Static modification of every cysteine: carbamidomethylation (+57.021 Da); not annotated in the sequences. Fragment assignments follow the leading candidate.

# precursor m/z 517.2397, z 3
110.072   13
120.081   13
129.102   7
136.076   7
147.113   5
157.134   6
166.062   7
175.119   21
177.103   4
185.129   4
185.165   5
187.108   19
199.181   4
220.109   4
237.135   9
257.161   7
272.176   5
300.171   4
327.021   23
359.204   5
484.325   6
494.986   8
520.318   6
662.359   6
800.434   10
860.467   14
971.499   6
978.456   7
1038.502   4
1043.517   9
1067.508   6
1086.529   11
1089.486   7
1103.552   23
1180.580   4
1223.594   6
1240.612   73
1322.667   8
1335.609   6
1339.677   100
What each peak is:
y1: 175.119
y3: 359.204
y8: 978.456
y11: 1335.609
y9-H2O: 1089.486
a2: 187.108
Best hit: DVIDEPIIEEPSR, carrying a calcium ion in place of two protons (+37.947 Da) at an undetermined site
Assignment confidence: 0.40
Alternative assignments: anything else (0.60)

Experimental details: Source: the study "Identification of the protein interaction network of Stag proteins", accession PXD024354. Sample origin: Homo sapiens. Experimental condition: strain: HCT116 RAD21-mAID-mClover OsTIR1; material: chromatin-bound protein immunoprecipitate. The protein sample was treated with trypsin for digestion. Source instrument: Q Exactive. Fragments with a clear isotope pattern were recalculated as singly charged ions.